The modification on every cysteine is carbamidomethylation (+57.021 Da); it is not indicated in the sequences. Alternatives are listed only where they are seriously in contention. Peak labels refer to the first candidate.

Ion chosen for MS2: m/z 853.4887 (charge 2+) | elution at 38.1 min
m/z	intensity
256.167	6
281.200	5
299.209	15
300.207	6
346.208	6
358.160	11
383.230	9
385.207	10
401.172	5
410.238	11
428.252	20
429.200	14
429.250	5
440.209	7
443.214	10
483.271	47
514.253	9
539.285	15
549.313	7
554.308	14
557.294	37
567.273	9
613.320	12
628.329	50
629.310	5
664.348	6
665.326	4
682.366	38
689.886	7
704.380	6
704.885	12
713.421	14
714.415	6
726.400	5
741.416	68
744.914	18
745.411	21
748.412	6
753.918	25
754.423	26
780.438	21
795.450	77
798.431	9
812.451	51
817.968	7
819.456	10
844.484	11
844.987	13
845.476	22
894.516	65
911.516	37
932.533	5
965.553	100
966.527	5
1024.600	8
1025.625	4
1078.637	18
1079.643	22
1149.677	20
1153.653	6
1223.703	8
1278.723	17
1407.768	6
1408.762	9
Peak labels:
int AIA: 256.17
b3-H2O: 281.20
b3: 299.21
y3: 346.21
int VEE: 358.16
int EAIA: 385.21
b4-H2O: 410.24
b4: 428.25
int VEEA: 429.20
int EEAI: 443.21
y4: 483.27
b5-H2O: 539.29
y5: 554.31
b5: 557.29
b6: 628.33
y6: 682.37
y13^2: 704.38
a7: 713.42
b7: 741.42
b14^2: 744.91
y14-NH3^2: 745.41
y14^2: 753.92
y14^2 iso1: 754.42
b15^2: 780.44
y7: 795.45
b8: 812.45
y15^2: 817.97
precursor-H2O^2: 844.48
precursor-H2O^2 iso1: 844.99
y8: 894.52
b9: 911.52
y9: 965.55
b10: 1024.60
y10: 1078.64
y10 iso1: 1079.64
y11: 1149.68
b12: 1223.70
y12: 1278.72
y13: 1407.77
y13 iso1: 1408.76
Proposed peptides:
1. AKVEEAIAVLQAHQAK	99%
PTMs: none; Share of listed intensity explained: 84%; Bonds covered: 15 of 15; Stretches of unproven order: none

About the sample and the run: Sample origin: Adineta vaga. Digest: trypsin. The instrument used was timsTOF Pro.